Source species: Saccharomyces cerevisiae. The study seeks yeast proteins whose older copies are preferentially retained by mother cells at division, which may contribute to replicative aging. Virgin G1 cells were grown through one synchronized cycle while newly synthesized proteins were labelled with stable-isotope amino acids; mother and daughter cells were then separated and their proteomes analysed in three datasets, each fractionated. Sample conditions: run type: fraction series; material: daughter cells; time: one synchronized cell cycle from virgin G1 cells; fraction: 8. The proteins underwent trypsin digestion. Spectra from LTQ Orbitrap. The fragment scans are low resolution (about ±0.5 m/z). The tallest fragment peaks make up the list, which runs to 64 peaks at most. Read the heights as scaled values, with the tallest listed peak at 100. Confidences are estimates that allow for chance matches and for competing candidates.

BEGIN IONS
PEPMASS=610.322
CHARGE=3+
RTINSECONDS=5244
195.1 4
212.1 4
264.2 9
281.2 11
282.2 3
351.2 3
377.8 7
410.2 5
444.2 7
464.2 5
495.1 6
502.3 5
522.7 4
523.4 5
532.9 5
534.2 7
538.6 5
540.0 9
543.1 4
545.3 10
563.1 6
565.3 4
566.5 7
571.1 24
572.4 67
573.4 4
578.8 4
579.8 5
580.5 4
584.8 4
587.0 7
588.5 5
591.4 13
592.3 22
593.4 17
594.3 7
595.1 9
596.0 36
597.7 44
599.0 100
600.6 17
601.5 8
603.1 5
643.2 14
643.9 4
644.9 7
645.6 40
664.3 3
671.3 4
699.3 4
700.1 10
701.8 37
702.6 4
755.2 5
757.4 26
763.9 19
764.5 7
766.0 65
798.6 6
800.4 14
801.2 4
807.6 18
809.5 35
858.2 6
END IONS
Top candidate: NPSQIVTTLDHDIQNK(+6), 99%
Modifications: a heavy SILAC label on K16
Elemental formula: C71[13C]6H127N23O28
Theoretical neutral mass: 1827.9422 Da
Cleavages seen: 7 of 15
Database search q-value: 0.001
Source protein: Homoaconitase, mitochondrial (LYS4, P49367)
Precursor neutral mass: 1827.944 Da
Residues the ladder does not order: T8-K16
What each peak is:
212.1: b2
281.2: b3-H2O
540.0: y14^3+ or b5
545.3: y9^2+
572.4: y15^3+
596.0: y10^2+
645.6: y11^2+
701.8: y12^2+
766.0: y13^2+
809.5: y14^2+